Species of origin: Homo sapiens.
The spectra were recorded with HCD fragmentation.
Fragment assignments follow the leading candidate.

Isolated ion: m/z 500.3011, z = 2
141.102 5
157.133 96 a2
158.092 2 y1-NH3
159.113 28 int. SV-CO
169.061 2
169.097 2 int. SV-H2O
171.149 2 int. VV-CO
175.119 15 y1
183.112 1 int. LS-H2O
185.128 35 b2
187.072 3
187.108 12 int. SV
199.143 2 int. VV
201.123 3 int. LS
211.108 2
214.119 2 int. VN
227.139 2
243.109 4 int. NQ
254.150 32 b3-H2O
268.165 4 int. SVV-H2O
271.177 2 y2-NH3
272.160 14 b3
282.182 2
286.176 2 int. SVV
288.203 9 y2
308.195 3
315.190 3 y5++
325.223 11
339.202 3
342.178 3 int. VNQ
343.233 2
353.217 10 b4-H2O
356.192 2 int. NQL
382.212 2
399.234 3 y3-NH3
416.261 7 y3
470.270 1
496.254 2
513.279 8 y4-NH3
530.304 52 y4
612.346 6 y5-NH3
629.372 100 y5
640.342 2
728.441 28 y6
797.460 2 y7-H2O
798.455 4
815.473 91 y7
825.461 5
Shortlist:
- ALSVVNQLR: 99%
Monoisotopic mass: 998.5873 Da | Precursor mass error: +0.4 ppm | Intensity explained: 92% | Protein: Armadillo repeat-containing protein 1 (ARMC1, Q9NVT9) | Organism: Homo sapiens | Observed mass: 998.588 Da